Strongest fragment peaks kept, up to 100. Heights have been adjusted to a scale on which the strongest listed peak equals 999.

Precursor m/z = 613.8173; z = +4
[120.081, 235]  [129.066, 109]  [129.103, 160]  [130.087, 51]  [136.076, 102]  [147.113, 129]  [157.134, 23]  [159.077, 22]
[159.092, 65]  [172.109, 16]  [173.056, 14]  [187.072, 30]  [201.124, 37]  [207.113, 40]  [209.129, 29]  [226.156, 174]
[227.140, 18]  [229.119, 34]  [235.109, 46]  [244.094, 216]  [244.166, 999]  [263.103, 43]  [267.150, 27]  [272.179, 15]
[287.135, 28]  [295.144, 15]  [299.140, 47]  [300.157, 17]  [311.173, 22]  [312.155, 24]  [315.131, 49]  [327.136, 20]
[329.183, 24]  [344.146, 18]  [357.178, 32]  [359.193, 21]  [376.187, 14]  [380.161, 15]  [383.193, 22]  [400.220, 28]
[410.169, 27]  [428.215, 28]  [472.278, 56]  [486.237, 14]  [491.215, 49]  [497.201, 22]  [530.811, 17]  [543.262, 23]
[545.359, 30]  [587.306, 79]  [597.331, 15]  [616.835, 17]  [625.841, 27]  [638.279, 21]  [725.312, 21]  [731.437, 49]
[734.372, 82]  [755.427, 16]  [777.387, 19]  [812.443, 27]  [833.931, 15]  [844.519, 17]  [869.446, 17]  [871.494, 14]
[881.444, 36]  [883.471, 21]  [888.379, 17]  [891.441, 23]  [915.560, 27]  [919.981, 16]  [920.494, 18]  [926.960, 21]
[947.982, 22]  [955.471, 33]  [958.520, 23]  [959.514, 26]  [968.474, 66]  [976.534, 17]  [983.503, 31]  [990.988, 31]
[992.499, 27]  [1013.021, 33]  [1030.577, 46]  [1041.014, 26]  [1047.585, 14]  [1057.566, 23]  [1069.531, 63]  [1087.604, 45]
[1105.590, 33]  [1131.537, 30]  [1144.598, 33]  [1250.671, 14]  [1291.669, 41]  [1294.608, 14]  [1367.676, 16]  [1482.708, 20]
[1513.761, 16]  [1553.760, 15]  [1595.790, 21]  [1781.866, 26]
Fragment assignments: F immonium at 120.081 | b2+ at 129.066 | y1-H2O+ at 129.103 | y1-NH3+ at 130.087 | Y immonium at 136.076 | y1+ at 147.113 | internal DA-CO at 159.077 | W immonium at 159.092 | internal GD at 173.056 | internal DA at 187.072 | internal DL-CO at 201.124 | internal SF-CO at 207.113 | y2-H2O+ at 226.156 | y2-NH3+ at 227.140 | internal DL at 229.119 | internal SF at 235.109 | b3+ at 244.094 | y2+ at 244.166 | internal FD at 263.103 | internal FF-CO at 267.150 | a4+ at 287.135 | internal FF at 295.144 | internal YY-CO at 299.140 | internal DAL at 300.157 | b4+ at 315.131 | internal YY at 327.136 | internal DLD at 344.146 | internal GDAL at 357.178 | y3+ at 359.193 | internal FDL at 376.187 | a5+ at 400.220 | b5+ at 428.215 | y4+ at 472.278 | internal DALW at 486.237 | internal FDLD at 491.215 | internal SFFD at 497.201 | internal LRFK at 545.359 | y5+ at 587.306 | y6+ at 734.372 | y7+ at 881.444 | y14++ at 919.981 | y8+ at 968.474 | b16++ at 990.988 | y15++ at 1013.021 | y9+ at 1131.537 | y10+ at 1294.608
Peptide matches: {"AGDALWLRFKYYSFFDLDPK": "99%"}
Molecular formula: C120H166N26O30
Monoisotopic mass: 2451.2263 Da
Precursor error: +5.6 ppm
Cleavages seen: 15 of 19
Observed mass: 2451.240 Da
Residues the ladder does not order: A1-G2, L7-K10

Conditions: The sample is from Homo sapiens. Proteolytic enzyme: trypsin. The experiment used HCD for fragmentation.